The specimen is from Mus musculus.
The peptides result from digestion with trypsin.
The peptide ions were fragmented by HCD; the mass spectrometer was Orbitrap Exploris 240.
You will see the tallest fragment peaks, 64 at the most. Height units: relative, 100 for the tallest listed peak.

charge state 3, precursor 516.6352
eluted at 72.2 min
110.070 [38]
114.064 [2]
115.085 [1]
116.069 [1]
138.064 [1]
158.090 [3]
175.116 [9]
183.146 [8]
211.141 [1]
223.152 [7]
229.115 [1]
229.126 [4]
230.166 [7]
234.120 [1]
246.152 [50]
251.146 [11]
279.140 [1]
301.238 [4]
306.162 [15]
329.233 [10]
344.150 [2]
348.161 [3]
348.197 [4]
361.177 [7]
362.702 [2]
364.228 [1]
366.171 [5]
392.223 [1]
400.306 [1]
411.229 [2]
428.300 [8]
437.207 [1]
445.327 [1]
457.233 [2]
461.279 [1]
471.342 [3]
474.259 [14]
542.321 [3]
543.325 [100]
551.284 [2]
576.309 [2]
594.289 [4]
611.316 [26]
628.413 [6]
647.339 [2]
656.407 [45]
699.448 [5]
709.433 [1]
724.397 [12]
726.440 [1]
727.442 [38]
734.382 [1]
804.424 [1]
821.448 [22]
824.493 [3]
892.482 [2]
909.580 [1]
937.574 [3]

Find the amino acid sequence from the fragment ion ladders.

Precursor (3+) at m/z 516.6352: neutral mass 1546.884 Da.

We read the y series from the C-terminus, starting from water plus a proton (19.018):
y1 175.116: +156.098 = R
y2 246.152: +71.036 = A
y3 361.177: +115.025 = D
y4 474.259: +113.082 = L/I
y5 611.316: +137.057 = H
y6 724.397: +113.081 = L/I
y7 821.448: +97.051 = P
y8 892.482: +71.034 = A
Last y -> MH+ (whole peptide): 655.41 = a gap, left open

b series read N-terminus first; origin at a proton (1.007):
b1 329.233: +328.226 = V with the terminal +229.16
b2 428.300: +99.067 = V
b3 543.325: +115.025 = D
b4 656.407: +113.082 = L/I
b5 727.442: +71.035 = A
b6 824.493: +97.051 = P
b7 937.574: +113.081 = L/I

The peptide that matches is [TMT6plex]-VVDLAPLHLDAR, with a calculated mass of 1546.903 Da. Note that the steps do not separate L from I.

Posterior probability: 99%
Explained peaks: y1 at 175.116; y2 at 246.152; y3 at 361.177; y4 at 474.259; y5 at 611.316; y5²⁺ at 306.162; y6 at 724.397; y6²⁺ at 362.702; y7 at 821.448; y7²⁺ at 411.229; y8 at 892.482; b1 at 329.233; b2 at 428.300; b3 at 543.325; b4 at 656.407; b5 at 727.442; b6 at 824.493; b7 at 937.574; y1-NH3 at 158.090; y2-NH3 at 229.126; y3-NH3 at 344.150; y4-NH3 at 457.233; y5-NH3 at 594.289; y7-NH3 at 804.424; b5-H2O at 709.433; a1 at 301.238; a2 at 400.306; a4 at 628.413; a5 at 699.448; a7 at 909.580; internal-PL-CO at 183.146; internal-PL at 211.141; internal-LH-CO at 223.152; internal-DL at 229.115; internal-LH at 251.146; internal-PLH at 348.197; internal-LHL at 364.228; internal-HLD at 366.171; internal-HLDA at 437.207; internal-PLHL at 461.279; internal-PLHLDA at 647.339; imm. H at 110.070; intact tag at 230.166